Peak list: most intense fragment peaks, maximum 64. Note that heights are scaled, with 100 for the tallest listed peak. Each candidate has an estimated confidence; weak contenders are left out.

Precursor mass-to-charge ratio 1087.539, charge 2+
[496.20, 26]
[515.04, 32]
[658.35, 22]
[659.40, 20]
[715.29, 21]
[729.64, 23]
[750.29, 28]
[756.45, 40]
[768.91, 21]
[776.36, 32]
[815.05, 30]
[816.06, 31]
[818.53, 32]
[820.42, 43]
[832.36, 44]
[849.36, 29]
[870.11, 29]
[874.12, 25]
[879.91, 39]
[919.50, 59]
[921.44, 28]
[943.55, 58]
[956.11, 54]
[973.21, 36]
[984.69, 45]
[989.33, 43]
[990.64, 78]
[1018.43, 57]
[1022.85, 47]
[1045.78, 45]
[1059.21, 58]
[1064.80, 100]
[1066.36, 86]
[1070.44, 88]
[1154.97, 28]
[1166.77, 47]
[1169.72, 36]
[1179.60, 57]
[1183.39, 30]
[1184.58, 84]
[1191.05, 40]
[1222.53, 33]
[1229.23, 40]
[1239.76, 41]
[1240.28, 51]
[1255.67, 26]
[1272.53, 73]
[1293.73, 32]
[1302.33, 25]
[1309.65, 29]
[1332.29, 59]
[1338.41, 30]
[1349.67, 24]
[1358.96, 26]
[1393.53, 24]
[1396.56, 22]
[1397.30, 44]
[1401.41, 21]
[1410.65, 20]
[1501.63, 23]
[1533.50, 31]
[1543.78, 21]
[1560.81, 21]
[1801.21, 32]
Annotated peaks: {"496.20": "y10++", "750.29": "a7", "818.53": "y8", "919.50": "y9", "990.64": "y10", "1184.58": "b11", "1222.53": "y12", "1255.67": "b12", "1309.65": "y13", "1396.56": "y14"}
Interpretation: STVETFISSMTATADVLAMAK
How sure: 90%
Modifications: none; Formula: C93H156N22O33S2; Calculated monoisotopic mass: 2173.0647 Da; Bonds covered: 6 of 20; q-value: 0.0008; Protein match: Cytochrome b-c1 complex subunit Rieske, mitochondrial (RIP1, P08067); Organism: Saccharomyces cerevisiae; Residues whose order the peaks leave open: S1-I7, M10-T11, A14-K21

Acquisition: The biological source of the sample is Saccharomyces cerevisiae. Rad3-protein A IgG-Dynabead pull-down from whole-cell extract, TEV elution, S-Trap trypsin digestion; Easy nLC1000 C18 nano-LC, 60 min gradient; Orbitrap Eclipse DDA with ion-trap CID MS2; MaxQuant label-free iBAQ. The protease here was trypsin. Data were collected on Orbitrap Eclipse. Fragment tolerance: 0.5 m/z.